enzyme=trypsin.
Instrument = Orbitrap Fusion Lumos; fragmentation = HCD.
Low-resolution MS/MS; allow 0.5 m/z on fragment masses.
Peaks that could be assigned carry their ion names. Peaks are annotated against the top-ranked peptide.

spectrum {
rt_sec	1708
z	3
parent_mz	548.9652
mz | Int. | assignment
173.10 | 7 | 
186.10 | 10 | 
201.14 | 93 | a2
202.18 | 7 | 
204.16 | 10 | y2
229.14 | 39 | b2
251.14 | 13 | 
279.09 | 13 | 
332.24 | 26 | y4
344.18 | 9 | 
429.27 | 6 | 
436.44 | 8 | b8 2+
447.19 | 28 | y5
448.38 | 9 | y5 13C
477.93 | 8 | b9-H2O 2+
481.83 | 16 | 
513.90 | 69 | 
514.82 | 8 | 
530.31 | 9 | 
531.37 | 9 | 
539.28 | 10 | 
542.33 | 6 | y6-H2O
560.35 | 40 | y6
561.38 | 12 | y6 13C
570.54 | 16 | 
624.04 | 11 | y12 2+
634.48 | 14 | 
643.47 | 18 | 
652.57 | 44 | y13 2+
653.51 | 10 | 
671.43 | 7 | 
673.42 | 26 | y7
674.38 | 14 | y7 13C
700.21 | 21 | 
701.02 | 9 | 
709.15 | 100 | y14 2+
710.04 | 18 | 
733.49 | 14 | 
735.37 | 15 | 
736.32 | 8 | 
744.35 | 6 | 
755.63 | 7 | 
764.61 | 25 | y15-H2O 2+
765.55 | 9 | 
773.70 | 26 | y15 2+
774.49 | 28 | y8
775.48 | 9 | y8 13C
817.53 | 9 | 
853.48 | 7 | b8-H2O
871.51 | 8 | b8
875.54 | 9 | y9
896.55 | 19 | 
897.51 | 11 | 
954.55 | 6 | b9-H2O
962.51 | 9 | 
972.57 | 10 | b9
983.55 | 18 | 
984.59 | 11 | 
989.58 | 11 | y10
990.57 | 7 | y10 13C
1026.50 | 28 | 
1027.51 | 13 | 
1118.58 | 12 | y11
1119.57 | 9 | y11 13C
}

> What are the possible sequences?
{"VEIGKENTTIIDGAGK": 0.99}

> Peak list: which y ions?
y2, y4, y5, y6, y7, y8, y9, y10, y11, y12, y13, y14 and y15.

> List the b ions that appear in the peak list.
b2, b8 and b9.

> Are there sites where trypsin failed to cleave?
1 left uncut: after K5.